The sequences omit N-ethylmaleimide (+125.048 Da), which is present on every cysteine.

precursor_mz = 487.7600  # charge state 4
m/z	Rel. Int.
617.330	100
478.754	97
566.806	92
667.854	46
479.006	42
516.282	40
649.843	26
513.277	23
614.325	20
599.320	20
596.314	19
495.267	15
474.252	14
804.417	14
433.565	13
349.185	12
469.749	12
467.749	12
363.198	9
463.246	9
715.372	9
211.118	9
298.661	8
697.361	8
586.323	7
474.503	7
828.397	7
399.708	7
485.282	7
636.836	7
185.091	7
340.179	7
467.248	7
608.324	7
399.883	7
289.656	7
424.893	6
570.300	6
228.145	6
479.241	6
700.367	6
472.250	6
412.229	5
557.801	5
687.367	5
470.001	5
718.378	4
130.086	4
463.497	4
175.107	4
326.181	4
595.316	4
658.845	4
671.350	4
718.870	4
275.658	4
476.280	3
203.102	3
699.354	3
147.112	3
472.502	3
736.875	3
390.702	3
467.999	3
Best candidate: ARPSTTTTTARPGSSLSTR (99%)
Elemental formula: C78H138N28O30; Monoisotopic mass: 1947.0134 Da; Intensity explained: 62%; Neutral mass: 1947.011 Da; Residues the ladder does not order: P3-S4, A10-R11, P12-G13, S17-R19
Marked peaks: y3 (363.198) | y4 (476.280) | y8 (804.417) | y10²⁺ (516.282) | y11²⁺ (566.806) | y12²⁺ (617.330) | y13²⁺ (667.854) | y14²⁺ (718.378) | y18⁴⁺ (470.001) | b2 (228.145) | b4 (412.229) | b5 (513.277) | b6 (614.325) | b7 (715.372) | b13²⁺ (649.843) | b13³⁺ (433.565) | b15²⁺ (736.875) | y9-NH3²⁺ (472.250) | y11-H2O²⁺ (557.801) | y12-H2O²⁺ (608.324) | y13-H2O²⁺ (658.845) | b2-NH3 (211.118) | b5-H2O (495.267) | b6-H2O (596.314) | b6-H2O²⁺ (298.661) | b7-H2O (697.361) | b7-H2O²⁺ (349.185) | b8-H2O²⁺ (399.708) | a5 (485.282) | int(TT-CO) (175.107) | int(PS) (185.091) | int(TT) (203.102)

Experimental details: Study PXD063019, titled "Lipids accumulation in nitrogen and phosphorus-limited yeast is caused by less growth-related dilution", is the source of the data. Species in the dataset: Yarrowia lipolytica and Rhodotorula toruloides. The sample: strain: IFO0880; material: cells; method: label-free data-dependent acquisition, Orbitrap Fusion Lumos. Digestion enzyme: trypsin. Fragmented using HCD.